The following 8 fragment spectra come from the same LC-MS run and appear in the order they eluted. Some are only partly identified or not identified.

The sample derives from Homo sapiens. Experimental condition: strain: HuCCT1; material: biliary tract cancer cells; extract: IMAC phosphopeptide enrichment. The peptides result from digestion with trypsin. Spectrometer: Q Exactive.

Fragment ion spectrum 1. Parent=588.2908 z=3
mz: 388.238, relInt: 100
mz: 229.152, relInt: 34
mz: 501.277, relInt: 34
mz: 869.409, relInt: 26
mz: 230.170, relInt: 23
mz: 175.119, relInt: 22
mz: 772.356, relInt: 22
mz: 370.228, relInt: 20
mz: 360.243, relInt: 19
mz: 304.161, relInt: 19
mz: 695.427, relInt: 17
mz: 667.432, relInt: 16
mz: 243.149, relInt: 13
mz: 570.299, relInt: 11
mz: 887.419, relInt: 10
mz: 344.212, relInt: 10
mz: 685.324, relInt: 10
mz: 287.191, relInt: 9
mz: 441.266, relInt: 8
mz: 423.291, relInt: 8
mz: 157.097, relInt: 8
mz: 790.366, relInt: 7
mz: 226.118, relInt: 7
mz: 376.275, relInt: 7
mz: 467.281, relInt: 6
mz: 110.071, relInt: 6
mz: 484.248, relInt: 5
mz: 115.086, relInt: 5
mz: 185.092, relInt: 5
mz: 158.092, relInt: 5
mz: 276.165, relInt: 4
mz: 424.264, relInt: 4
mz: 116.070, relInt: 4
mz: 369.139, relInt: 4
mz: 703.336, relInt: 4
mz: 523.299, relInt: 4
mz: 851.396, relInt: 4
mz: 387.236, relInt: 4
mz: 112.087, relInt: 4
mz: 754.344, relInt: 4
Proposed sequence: [TMT6plex]-GTPPLT[Phospho]PSDSPQTR
Chance of being right: 0.70
Next best: [TMT6plex]-GTPPLTPSDS[Phospho]PQTR (0.25)
Peak assignments for the leading candidate:
m/z 112.087: Imm-R-NH3
m/z 157.097: internal PS-CO
m/z 158.092: y1-NH3
m/z 175.119: y1
m/z 185.092: internal PS
m/z 226.118: internal PQ
m/z 230.170: whole tag
m/z 276.165: y2
m/z 287.191: b1
m/z 360.243: a2
m/z 370.228: b2-H2O
m/z 388.238: b2
m/z 467.281: b3-H2O
m/z 484.248: y4-NH3
m/z 501.277: y4
m/z 570.299: y5-H2O
m/z 667.432: a5
m/z 685.324: y6-H2O
m/z 695.427: b5
m/z 703.336: y6
m/z 772.356: y7-H2O
m/z 790.366: y7
m/z 869.409: y8-H2O
m/z 887.419: y8

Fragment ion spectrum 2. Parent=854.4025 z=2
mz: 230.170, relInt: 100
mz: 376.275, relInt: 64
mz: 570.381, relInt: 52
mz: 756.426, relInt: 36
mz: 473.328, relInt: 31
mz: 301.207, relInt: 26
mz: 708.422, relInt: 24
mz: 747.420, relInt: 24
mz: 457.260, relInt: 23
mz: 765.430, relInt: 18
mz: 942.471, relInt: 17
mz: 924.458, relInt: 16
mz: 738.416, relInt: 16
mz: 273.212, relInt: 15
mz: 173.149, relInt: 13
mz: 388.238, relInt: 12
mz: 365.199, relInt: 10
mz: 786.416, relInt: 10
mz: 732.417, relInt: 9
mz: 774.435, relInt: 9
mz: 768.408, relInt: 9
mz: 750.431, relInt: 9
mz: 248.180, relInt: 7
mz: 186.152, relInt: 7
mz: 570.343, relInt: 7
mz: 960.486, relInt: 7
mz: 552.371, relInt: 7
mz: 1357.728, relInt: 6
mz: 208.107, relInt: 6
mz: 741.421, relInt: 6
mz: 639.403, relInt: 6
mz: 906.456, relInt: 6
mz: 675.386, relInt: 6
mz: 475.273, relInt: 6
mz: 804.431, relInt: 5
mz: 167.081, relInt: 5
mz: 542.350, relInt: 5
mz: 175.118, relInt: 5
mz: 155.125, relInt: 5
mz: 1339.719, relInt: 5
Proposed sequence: [TMT6plex]-ASSLSES[Phospho]S[Phospho]PPK[TMT6plex]
Chance of being right: 0.98
Next best: none close
Elemental formula: C61[13C]8H118N14[15N]2O29P2
Precursor error: -1.8 ppm
Explained intensity: 57%
Cleavages seen: 8 of 10
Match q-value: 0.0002
Stretches of unproven order: L4-S5
Peak assignments:
m/z 230.170: whole tag
m/z 273.212: a1
m/z 301.207: b1
m/z 376.275: y1
m/z 388.238: b2
m/z 457.260: b3-H2O
m/z 473.328: y2
m/z 475.273: b3
m/z 552.371: y3-H2O
m/z 570.343: b4-H2O
m/z 570.381: y3
m/z 639.403: y4-H3PO4
m/z 675.386: b5
m/z 786.416: b6-H2O
m/z 804.431: b6

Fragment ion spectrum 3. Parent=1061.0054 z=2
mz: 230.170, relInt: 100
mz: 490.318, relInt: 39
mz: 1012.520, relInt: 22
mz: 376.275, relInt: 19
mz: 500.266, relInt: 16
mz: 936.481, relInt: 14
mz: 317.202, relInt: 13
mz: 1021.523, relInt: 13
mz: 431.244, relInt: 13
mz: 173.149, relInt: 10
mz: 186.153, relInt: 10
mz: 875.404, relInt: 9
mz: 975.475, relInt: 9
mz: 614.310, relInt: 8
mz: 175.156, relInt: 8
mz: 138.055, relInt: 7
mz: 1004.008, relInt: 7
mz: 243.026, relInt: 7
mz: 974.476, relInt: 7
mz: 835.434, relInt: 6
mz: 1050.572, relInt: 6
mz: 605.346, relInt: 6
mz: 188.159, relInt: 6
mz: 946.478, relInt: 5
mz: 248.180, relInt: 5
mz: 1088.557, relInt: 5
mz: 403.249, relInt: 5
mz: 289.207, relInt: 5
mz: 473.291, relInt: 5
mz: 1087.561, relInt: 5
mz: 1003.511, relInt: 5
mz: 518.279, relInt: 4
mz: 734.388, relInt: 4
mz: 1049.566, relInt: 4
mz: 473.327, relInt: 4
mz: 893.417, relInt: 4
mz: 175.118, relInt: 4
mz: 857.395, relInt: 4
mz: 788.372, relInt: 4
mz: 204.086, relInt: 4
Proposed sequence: [TMT6plex]-SNSNS[Phospho]SSVITTEDNK[TMT6plex]
Chance of being right: 0.40
Next best: [TMT6plex]-SNS[Phospho]NSSSVITTEDNK[TMT6plex] (0.25); [TMT6plex]-SNSNSS[Phospho]SVITTEDNK[TMT6plex] (0.20); [TMT6plex]-SNSNSSS[Phospho]VITTEDNK[TMT6plex] (0.10)
Peak assignments for the leading candidate:
m/z 230.170: whole tag
m/z 289.207: a1
m/z 317.202: b1
m/z 376.275: y1
m/z 403.249: a2
m/z 431.244: b2
m/z 473.291: y2-NH3
m/z 490.318: y2
m/z 500.266: b3-H2O
m/z 518.279: b3
m/z 605.346: y3
m/z 614.310: b4-H2O
m/z 734.388: y4
m/z 788.372: b6-H3PO4
m/z 835.434: y5
m/z 875.404: b7-H3PO4
m/z 936.481: y6
m/z 974.476: b8-H3PO4
m/z 1049.566: y7
m/z 1087.561: b9-H3PO4
m/z 1088.557: b9-H3PO4 13C

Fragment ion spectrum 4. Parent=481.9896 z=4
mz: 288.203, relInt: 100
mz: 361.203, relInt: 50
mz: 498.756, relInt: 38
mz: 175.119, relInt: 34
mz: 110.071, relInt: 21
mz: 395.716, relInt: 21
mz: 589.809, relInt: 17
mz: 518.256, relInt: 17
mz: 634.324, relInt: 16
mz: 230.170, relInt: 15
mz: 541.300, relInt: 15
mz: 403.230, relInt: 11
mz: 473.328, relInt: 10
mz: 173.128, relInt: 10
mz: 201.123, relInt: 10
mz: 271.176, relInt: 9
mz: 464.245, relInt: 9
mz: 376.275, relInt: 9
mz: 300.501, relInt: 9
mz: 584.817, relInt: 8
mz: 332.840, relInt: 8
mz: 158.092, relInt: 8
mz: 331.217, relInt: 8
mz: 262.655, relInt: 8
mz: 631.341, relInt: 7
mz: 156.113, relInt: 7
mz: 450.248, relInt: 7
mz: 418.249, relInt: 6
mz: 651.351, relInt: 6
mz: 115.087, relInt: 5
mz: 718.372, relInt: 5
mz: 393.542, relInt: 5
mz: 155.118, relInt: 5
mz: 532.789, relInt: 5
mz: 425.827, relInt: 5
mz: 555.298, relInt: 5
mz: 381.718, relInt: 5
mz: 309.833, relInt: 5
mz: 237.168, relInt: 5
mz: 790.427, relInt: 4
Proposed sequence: [TMT6plex]-TSTDRHS[Phospho]LSLDDIR
Chance of being right: 0.99
Next best: none close
Elemental formula: C73[13C]4H131N23[15N]O31P
Precursor error: +2.0 ppm
Explained intensity: 66%
Cleavages seen: 11 of 13
Stretches of unproven order: T3-D4, S7-L8
Peak assignments:
m/z 110.071: Imm-H
m/z 158.092: y1-NH3
m/z 173.128: internal LS-CO
m/z 175.119: y1
m/z 201.123: internal LS
m/z 230.170: whole tag
m/z 271.176: y2-NH3
m/z 288.203: y2
m/z 309.833: b6(3+)
m/z 331.217: b1
m/z 395.716: b5(2+)
m/z 403.230: y3
m/z 418.249: b2
m/z 464.245: b6(2+)
m/z 498.756: b7-H3PO4(2+)
m/z 518.256: y4
m/z 555.298: b8-H3PO4(2+)
m/z 631.341: y5
m/z 634.324: b4
m/z 718.372: y6
m/z 790.427: b5

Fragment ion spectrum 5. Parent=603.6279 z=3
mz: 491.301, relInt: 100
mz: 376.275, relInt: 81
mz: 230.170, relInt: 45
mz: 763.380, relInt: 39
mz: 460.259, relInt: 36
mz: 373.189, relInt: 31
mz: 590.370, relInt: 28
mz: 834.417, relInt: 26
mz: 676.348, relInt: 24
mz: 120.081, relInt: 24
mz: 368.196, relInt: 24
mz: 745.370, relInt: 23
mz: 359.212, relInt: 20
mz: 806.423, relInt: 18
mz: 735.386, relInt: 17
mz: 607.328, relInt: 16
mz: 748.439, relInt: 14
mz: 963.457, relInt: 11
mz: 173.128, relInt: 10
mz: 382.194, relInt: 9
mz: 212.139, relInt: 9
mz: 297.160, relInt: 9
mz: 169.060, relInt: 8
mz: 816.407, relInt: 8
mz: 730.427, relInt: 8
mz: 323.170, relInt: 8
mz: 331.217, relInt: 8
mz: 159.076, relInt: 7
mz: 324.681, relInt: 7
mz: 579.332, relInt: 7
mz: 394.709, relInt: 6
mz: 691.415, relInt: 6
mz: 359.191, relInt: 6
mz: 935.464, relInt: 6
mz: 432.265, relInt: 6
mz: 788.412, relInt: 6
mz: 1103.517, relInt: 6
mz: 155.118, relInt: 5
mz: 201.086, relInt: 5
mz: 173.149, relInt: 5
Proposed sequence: [TMT6plex]-ETFS[Phospho]SAEGTVDK[TMT6plex]
Chance of being right: 0.60
Next best: [TMT6plex]-ETFSS[Phospho]AEGTVDK[TMT6plex] (0.40)
Peak assignments for the leading candidate:
m/z 120.081: Imm-F
m/z 159.076: internal SA
m/z 201.086: internal AE
m/z 230.170: whole tag
m/z 331.217: a1
m/z 359.212: b1
m/z 376.275: y1
m/z 432.265: a2
m/z 460.259: b2
m/z 491.301: y2
m/z 579.332: a3
m/z 590.370: y3
m/z 607.328: b3
m/z 676.348: b4-H3PO4
m/z 691.415: y4
m/z 730.427: y5-H2O
m/z 748.439: y5
m/z 763.380: b5-H3PO4
m/z 834.417: b6-H3PO4
m/z 963.457: b7-H3PO4

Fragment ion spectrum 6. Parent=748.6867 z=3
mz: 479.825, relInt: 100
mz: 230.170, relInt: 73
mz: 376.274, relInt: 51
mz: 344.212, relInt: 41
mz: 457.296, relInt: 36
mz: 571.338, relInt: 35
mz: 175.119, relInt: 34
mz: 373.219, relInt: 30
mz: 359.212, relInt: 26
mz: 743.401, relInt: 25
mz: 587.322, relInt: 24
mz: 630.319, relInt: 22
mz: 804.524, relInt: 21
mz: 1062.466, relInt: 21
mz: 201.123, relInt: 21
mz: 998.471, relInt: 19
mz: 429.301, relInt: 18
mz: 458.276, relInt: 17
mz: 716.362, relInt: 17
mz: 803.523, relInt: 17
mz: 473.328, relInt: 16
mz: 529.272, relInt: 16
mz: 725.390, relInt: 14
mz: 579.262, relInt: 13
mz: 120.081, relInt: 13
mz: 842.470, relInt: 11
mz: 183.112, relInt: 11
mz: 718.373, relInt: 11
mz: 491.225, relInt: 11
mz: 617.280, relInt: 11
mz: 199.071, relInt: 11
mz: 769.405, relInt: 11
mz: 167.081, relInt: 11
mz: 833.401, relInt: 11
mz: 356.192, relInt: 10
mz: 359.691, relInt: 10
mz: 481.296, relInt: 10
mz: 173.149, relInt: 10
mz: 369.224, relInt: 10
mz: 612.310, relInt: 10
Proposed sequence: [TMT6plex]-NINM[Oxidation]DNDLEVLTSS[Phospho]PTR
Chance of being right: 0.80
Next best: [TMT6plex]-NINM[Oxidation]DNDLEVLTS[Phospho]SPTR (0.20)
Peak assignments for the leading candidate:
m/z 175.119: y1
m/z 230.170: whole tag
m/z 344.212: b1
m/z 356.192: y3-NH3
m/z 373.219: y3
m/z 429.301: a2
m/z 457.296: b2
m/z 529.272: y5-H3PO4
m/z 571.338: b3
m/z 630.319: y6-H3PO4
m/z 718.373: b4
m/z 743.401: y7-H3PO4
m/z 769.405: b5-CH4SO
m/z 833.401: b5
m/z 842.470: y8-H3PO4
m/z 998.471: b7-CH4SO
m/z 1062.466: b7

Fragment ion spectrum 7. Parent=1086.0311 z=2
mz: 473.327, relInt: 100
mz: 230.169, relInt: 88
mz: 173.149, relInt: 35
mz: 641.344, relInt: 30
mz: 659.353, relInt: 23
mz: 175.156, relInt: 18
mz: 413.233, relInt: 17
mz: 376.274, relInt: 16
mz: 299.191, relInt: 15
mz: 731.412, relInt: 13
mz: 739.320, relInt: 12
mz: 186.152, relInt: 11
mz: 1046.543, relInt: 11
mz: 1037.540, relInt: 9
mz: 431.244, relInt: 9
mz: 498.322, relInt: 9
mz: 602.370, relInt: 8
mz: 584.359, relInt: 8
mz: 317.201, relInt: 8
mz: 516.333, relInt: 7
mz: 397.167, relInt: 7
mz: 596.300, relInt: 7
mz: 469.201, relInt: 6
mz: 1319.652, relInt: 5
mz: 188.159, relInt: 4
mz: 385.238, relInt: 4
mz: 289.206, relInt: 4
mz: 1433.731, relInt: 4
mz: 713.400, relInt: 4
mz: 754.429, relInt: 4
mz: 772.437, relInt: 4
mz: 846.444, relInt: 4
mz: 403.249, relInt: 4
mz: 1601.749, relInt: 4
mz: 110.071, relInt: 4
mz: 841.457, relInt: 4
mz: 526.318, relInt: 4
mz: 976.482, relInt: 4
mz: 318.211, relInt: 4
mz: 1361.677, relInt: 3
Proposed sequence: [TMT6plex]-S[Phospho]NIDISSGLEDEEPK[TMT6plex]
Chance of being right: 0.98
Next best: none close
Elemental formula: C83[13C]8H150N19[15N]2O37P
Precursor error: +1.3 ppm
Explained intensity: 62%
Cleavages seen: 8 of 14
Stretches of unproven order: N2-D4, S6-E10
Peak assignments:
m/z 230.169: whole tag
m/z 376.274: y1
m/z 397.167: b1
m/z 413.233: b2-H3PO4
m/z 473.327: y2
m/z 526.318: b3-H3PO4
m/z 584.359: y3-H2O
m/z 596.300: a3
m/z 602.370: y3
m/z 641.344: b4-H3PO4
m/z 713.400: y4-H2O
m/z 731.412: y4
m/z 739.320: b4
m/z 754.429: b5-H3PO4
m/z 841.457: b6-H3PO4
m/z 846.444: y5
m/z 1319.652: y10

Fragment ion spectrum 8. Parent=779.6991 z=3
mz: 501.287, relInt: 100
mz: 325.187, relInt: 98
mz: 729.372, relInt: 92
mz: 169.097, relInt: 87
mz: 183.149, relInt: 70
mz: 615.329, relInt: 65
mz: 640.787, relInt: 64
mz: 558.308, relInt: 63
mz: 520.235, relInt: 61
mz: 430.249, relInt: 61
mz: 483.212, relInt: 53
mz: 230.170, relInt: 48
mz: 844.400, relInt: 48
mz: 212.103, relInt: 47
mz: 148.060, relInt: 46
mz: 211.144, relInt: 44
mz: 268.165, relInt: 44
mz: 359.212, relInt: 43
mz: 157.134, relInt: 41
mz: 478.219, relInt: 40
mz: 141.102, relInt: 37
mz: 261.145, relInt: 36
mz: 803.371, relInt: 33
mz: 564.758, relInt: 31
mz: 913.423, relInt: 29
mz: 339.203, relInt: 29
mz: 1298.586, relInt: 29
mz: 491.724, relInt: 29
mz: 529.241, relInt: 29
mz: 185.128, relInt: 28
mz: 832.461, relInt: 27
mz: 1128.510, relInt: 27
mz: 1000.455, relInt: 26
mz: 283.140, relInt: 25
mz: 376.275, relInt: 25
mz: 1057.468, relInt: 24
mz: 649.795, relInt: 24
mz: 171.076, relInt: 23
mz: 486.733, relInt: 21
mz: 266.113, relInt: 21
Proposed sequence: [TMT6plex]-EAAGGNDS[Phospho]SGATSPINPAVALE
Chance of being right: 0.60
Next best: [TMT6plex]-EAAGGNDSS[Phospho]GATSPINPAVALE (0.35)
Peak assignments for the leading candidate:
m/z 148.060: y1
m/z 230.170: whole tag
m/z 261.145: y2
m/z 268.165: internal PAV
m/z 283.140: internal NPA
m/z 325.187: internal PIN
m/z 339.203: internal PAVA
m/z 359.212: b1
m/z 430.249: b2
m/z 501.287: b3
m/z 558.308: b4
m/z 615.329: b5
m/z 729.372: b6
m/z 844.400: b7
m/z 913.423: b8-H3PO4
m/z 1000.455: b9-H3PO4
m/z 1057.468: b10-H3PO4
m/z 1128.510: b11-H3PO4